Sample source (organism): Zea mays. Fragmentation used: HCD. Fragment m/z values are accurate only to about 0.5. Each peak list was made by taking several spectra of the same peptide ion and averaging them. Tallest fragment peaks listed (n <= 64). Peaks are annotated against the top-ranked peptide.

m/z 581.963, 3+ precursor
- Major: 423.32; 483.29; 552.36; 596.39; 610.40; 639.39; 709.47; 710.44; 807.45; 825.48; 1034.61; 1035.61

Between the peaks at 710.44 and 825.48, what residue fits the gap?
Spacing 115.04 -> aspartate (D), residue mass 115.03.

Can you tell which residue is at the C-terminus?
Residue: arginine (R).

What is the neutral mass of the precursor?
The m/z less the proton mass (1.00728), all multiplied by 3, is 1742.867 Da.

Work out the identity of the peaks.
423.32 y3 +FTR
552.36 y4 +E
639.39 y5 +S
710.44 y6 +A
825.48 y7 +D
1035.61 y9 +PL
483.29 b4
596.39 b5 +L
709.47 b6 +L
1034.61 b9 +PLD
807.45 y7-H2O

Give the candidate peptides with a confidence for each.
VDMHLLPLDASEFTR
Match confidence: 0.99